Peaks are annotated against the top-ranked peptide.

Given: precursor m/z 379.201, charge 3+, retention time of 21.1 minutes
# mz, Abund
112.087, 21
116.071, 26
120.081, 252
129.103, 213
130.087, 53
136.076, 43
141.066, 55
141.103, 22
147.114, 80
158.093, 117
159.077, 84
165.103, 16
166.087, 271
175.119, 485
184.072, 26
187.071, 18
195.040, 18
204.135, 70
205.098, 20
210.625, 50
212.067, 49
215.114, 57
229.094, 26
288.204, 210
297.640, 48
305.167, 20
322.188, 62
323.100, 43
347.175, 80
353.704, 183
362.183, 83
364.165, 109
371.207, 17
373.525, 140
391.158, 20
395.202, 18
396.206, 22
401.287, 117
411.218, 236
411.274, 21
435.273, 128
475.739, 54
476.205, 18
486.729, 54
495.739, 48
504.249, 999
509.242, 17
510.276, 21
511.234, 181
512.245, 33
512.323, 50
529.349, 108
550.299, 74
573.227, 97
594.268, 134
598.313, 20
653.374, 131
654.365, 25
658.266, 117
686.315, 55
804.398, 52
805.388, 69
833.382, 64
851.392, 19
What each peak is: 175.119 -> y1 +R | 322.188 -> y2 +F | 435.273 -> y3 +L | 550.299 -> y4 +D | 353.704 -> y5^2 +R | 411.218 -> y6^2 +D | 475.739 -> y7^2 +E | 504.249 -> y8^2 +G | 158.093 -> y1-NH3 | 804.398 -> y6-NH3 | 495.739 -> y8-NH3^2 | 373.525 -> prec-NH3^3 | 159.077 -> int. GE-CO | 187.071 -> int. GE | 112.087 -> immonium R-NH3 | 120.081 -> immonium F
Sequences that fit:
  KGEDRDLFR (prob. 0.50)
  KGEDRDIFR (prob. 0.50)
These differ only by I and L, which have the same mass.

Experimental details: Taxonomy: Clostridioides difficile 630. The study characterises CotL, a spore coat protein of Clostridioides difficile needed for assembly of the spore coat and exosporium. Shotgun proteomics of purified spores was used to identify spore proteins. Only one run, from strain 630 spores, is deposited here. Sample conditions: strain: 630; material: spores; extract: total spore proteins, urea 8 M. Enzymatic digestion was performed using trypsin. The spectra come from Q Exactive HF, and fragmentation was by HCD.